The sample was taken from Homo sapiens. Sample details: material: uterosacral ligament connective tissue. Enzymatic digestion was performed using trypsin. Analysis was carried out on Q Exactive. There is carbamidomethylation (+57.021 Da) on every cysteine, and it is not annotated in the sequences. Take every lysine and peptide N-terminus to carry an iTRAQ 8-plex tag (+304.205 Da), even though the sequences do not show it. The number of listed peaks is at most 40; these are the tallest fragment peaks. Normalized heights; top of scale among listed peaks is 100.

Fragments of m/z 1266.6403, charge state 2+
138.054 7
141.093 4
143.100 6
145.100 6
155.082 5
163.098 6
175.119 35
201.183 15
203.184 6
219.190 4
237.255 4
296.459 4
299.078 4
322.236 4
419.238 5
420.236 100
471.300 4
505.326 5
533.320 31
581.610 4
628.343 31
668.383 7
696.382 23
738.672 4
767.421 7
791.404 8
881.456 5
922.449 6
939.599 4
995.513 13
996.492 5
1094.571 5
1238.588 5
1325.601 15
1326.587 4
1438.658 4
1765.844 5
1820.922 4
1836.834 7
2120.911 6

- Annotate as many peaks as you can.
  155.082 = internal PG, 175.119 = y_1, 420.236 = b_1, 505.326 = a_2, 533.320 = b_2, 628.343 = y_6, 668.383 = a_3, 696.382 = b_3, 767.421 = b_4, 791.404 = y_7, 881.456 = b_5, 922.449 = y_8, 995.513 = b_6, 1094.571 = b_7, 1238.588 = y_12, 1325.601 = y_13, 1765.844 = y_17

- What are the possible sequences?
  DLYANNVLSGGTTMYPGIADR
How sure: 99%

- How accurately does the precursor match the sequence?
  Taking 1266.6389 as the calculated m/z, the error equals +1.1 ppm.

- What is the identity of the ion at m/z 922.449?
  m/z 922.449 represents y_8, namely the last 8 residues (MYPGIADR), charge 1+.

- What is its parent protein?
  Actin, aortic smooth muscle (ACTA2, P62736), residues 294 to 314 (not unique: other genes encoding it, 2).

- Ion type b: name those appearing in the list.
  b1, b2, b3, b4, b5, b6 and b7.